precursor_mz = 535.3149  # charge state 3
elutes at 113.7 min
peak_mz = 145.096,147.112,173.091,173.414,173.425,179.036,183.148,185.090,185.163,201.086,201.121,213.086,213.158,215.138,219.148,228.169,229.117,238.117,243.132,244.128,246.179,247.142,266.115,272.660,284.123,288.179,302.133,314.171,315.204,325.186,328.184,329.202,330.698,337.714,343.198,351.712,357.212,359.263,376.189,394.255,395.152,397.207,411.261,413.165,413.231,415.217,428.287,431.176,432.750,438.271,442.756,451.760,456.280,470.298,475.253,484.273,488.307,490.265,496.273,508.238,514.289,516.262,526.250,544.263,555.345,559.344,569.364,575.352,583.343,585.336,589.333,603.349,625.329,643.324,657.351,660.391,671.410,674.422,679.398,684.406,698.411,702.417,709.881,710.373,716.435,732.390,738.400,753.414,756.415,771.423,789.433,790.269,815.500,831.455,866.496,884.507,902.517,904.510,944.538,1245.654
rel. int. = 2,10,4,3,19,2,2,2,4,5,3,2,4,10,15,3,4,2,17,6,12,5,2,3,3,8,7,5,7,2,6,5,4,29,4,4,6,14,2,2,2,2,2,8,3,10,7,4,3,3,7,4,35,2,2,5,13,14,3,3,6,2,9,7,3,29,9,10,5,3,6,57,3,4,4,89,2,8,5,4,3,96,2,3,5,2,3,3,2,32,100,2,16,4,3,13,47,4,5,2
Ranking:
  FVKDIVIETAELVK, probability 0.99
Elemental formula: C75H126N16O22
Theoretical neutral mass: 1602.9233 Da
Precursor error: -0.2 ppm
Share of listed intensity explained: 77%
Cleavages seen: 11 of 13
Measured neutral mass: 1602.923 Da
Peak identities: 789.433 [y7+]; 702.417 [b6+]; 660.391 [y6+]; 603.349 [b5+]; 902.517 [y8+]; 456.280 [internal-VKDI]; 771.423 [y7-H2O+]; 559.344 [y5+]; 243.132 [internal-IE]; 815.500 [b7+]; 219.148 [a2+]; 490.265 [b4+]; 359.263 [y3+]; 488.307 [y4+]; 884.507 [y8-H2O+]; 246.179 [y2+]; 215.138 [internal-IE-CO]; 147.112 [y1+]; 415.217 [internal-IETA]; 575.352 [a5+]; 674.422 [a6+]; 442.756 [y8-H2O++]; 302.133 [internal-ETA]; 357.212 [internal-KDI]; 244.128 [internal-KD]; 328.184 [internal-DIV]; 514.289 [b9-H2O++]; 247.142 [b2+]; 314.171 [internal-AEL]; 679.398 [y12++]; 944.538 [b8+]; 201.086 [internal-AE]; 684.406 [b6-H2O+]; 351.712 [b6++]; 185.163 [internal-IV-CO]; 213.158 [internal-IV]; 451.760 [y8++]; 343.198 [b6-NH3++]; 229.117 [internal-DI]; 173.091 [internal-TA]; 431.176 [internal-ETAE]; 330.698 [y6++]; 228.169 [y2-H2O+]; 585.336 [b5-H2O+]; 284.123 [internal-ETA-H2O]; 201.121 [internal-DI-CO]; 470.298 [y4-H2O+]; 145.096 [internal-TA-CO]

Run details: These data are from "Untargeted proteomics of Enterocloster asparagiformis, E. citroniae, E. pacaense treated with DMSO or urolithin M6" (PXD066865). Conditions of this sample: material: cell lysate; treatment: vehicle (DMSO); time: 4 h. Cleavage enzyme: trypsin. MS used: Orbitrap Fusion.